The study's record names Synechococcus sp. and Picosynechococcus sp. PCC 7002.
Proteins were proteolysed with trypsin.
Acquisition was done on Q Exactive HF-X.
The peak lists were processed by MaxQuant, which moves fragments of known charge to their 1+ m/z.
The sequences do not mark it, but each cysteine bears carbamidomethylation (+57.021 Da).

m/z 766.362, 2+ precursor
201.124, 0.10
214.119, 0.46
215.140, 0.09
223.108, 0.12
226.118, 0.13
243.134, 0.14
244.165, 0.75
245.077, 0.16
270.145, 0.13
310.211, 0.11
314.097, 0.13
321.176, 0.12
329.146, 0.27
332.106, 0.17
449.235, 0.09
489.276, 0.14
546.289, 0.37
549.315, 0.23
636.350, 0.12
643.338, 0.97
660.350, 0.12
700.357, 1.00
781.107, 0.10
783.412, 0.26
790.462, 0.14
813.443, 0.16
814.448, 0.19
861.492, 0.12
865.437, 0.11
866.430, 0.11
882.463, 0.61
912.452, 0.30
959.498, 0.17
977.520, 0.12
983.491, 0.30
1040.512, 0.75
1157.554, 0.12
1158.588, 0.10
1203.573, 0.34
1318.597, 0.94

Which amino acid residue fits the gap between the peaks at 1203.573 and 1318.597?
The residue matching the gap of 115.024 is aspartate (D), residue mass 115.027.

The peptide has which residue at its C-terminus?
Arginine [R].

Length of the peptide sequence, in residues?
Its length is 13 residues.

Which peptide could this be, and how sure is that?
* NVDYGAEFFSINR	99%

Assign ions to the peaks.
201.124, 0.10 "?"
214.119, 0.46 "b2"
215.140, 0.09 "?"
223.108, 0.12 "?"
226.118, 0.13 "?"
243.134, 0.14 "?"
244.165, 0.75 "?"
245.077, 0.16 "?"
270.145, 0.13 "?"
310.211, 0.11 "?"
314.097, 0.13 "?"
321.176, 0.12 "?"
329.146, 0.27 "b3"
332.106, 0.17 "?"
449.235, 0.09 "?"
489.276, 0.14 "y4"
546.289, 0.37 "?"
549.315, 0.23 "?"
636.350, 0.12 "y5"
643.338, 0.97 "?"
660.350, 0.12 "?"
700.357, 1.00 "?"
781.107, 0.10 "?"
783.412, 0.26 "y6"
790.462, 0.14 "?"
813.443, 0.16 "?"
814.448, 0.19 "?"
861.492, 0.12 "?"
865.437, 0.11 "?"
866.430, 0.11 "?"
882.463, 0.61 "?"
912.452, 0.30 "y7"
959.498, 0.17 "?"
977.520, 0.12 "?"
983.491, 0.30 "y8"
1040.512, 0.75 "y9"
1157.554, 0.12 "?"
1158.588, 0.10 "?"
1203.573, 0.34 "y10"
1318.597, 0.94 "y11"